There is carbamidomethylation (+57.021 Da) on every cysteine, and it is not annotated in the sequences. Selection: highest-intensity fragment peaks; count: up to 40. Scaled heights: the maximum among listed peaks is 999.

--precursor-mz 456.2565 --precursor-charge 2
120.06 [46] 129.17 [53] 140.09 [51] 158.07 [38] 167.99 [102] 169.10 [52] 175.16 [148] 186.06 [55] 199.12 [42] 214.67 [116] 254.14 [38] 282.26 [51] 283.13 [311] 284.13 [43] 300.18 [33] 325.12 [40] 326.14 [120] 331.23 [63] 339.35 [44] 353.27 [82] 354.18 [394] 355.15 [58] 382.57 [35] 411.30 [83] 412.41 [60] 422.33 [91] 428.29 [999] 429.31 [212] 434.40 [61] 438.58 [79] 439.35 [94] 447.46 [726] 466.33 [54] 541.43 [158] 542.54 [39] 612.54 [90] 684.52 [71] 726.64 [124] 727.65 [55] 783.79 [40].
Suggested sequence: QGNALPGVR
Confidence: secure, 99%
Mods: none | Chemical formula: C38H66N14O12 | Theoretical neutral mass: 910.4985 Da | Precursor error: -0.0 ppm | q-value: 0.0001 | Observed mass: 910.498 Da
Peaks accounted for:
120.06 [46] [unassigned] 129.17 [53] [unassigned] 140.09 [51] [unassigned] 158.07 [38] [unassigned] 167.99 [102] [b(2)-H2O] 169.10 [52] [unassigned] 175.16 [148] [y(1)] 186.06 [55] [b(2)] 199.12 [42] [unassigned] 214.67 [116] [y(4)++] 254.14 [38] [unassigned] 282.26 [51] [b(3)-H2O] 283.13 [311] [b(3)-NH3] 284.13 [43] [unassigned] 300.18 [33] [b(3)] 325.12 [40] [unassigned] 326.14 [120] [unassigned] 331.23 [63] [y(3)] 339.35 [44] [unassigned] 353.27 [82] [b(4)-H2O] 354.18 [394] [b(4)-NH3] 355.15 [58] [b(4)-NH3 iso1] 382.57 [35] [unassigned] 411.30 [83] [y(4)-NH3] 412.41 [60] [unassigned] 422.33 [91] [unassigned] 428.29 [999] [y(4)] 429.31 [212] [y(4) iso1] 434.40 [61] [unassigned] 438.58 [79] [unassigned] 439.35 [94] [unassigned] 447.46 [726] [parent-H2O++] 466.33 [54] [b(5)-H2O] 541.43 [158] [y(5)] 542.54 [39] [y(5) iso1] 612.54 [90] [y(6)] 684.52 [71] [unassigned] 726.64 [124] [y(7)] 727.65 [55] [y(7) iso1] 783.79 [40] [unassigned].

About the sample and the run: The specimen is from Methylorubrum extorquens PA1. Sample conditions: strain: PA1; material: bacterial cells. Cleavage enzyme: trypsin. Instrument used: Orbitrap Fusion. Fragmentation used: HCD. Fragment m/z values are accurate only to about 0.5.